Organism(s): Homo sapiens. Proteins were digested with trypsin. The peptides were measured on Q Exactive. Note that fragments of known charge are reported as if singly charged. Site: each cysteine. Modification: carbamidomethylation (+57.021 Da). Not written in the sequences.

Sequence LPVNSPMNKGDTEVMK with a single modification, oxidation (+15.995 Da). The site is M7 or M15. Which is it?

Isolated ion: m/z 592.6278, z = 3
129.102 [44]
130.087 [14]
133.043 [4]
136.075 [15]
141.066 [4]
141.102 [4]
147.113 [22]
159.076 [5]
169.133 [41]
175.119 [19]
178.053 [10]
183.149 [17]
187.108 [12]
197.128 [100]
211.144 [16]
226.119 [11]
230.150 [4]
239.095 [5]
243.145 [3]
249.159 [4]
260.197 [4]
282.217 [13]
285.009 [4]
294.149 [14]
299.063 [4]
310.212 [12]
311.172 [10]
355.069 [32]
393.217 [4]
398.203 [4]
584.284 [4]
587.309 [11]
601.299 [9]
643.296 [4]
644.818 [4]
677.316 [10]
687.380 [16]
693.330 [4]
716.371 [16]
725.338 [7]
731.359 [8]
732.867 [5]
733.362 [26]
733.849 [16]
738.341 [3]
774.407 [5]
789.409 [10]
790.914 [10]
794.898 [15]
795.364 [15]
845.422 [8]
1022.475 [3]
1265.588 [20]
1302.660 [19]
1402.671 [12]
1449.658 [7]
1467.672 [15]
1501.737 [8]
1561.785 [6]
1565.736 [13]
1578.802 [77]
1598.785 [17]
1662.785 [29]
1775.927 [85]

The modified site is M15, giving LPVNSPMNKGDTEVM[+15.9949]K. It is M15, and not M7, that fits y2+ at 294.149, y3+ at 393.217 and y7+ at 795.364.

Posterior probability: 0.99
Assignments: y1-H2O+ at 129.102, y1-NH3+ at 130.087, y1+ at 147.113, a2+ at 183.149, b2+ at 211.144, y2-CH4SO+ at 230.150, a3+ at 282.217, y2+ at 294.149, b3+ at 310.212, PVN internal at 311.172, y3+ at 393.217, PVNS internal at 398.203, y7-CH4SO+ at 731.359, b14-H2O++ at 732.867, b14-NH3++ at 733.362, y6+ at 738.341, y7+ at 795.364, y11+ at 1265.588, y13-CH4SO+ at 1402.671, y14-CH4SO+ at 1501.737, y14+ at 1565.736, y15-CH4SO+ at 1598.785, y15+ at 1662.785